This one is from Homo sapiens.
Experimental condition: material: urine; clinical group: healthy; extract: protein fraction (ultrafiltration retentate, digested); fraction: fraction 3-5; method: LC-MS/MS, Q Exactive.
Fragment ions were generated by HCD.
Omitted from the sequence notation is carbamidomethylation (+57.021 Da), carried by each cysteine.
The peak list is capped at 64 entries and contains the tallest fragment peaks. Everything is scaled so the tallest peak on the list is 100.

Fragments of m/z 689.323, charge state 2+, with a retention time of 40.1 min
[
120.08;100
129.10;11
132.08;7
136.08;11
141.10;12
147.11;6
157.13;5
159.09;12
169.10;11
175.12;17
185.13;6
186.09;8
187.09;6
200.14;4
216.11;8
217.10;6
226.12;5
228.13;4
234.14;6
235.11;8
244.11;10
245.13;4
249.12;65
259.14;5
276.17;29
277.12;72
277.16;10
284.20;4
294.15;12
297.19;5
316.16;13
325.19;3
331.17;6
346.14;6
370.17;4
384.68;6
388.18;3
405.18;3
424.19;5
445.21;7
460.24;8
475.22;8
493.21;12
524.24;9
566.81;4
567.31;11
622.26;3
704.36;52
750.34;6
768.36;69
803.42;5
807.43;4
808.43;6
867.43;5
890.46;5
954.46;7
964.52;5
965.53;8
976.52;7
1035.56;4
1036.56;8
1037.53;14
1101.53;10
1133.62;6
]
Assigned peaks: imm. F (120.08), y1-H2O (129.10), y1 (147.11), int(FS-H2O) (217.10), int(FS) (235.11), int(PF) (245.13), a2 (249.12), b2 (277.12), y2 (294.15), y6 2+ (384.68), y3-H2O (405.18), b3 (424.19), y4-CH4SO (460.24), int(PFTE) (475.22), b4-H2O (493.21), y4 (524.24), int(PFTEM[Oxidation]) (622.26), y6-CH4SO (704.36), y6-H2O (750.34), y6 (768.36), y7-CH4SO (803.42), y7 (867.43), y8-CH4SO (890.46), y8 (954.46), y9-CH4SO (1037.53), y9 (1101.53)
Proposed sequence: FEFSVPFTEM[Oxidation]K
Reliability: 99%
Elemental formula: C65H92N12O19S
Theoretical neutral mass: 1376.6322 Da
Explained intensity: 64%
Protein: Tenascin-X (TNXB, P22105)
Protein positions: 4221-4231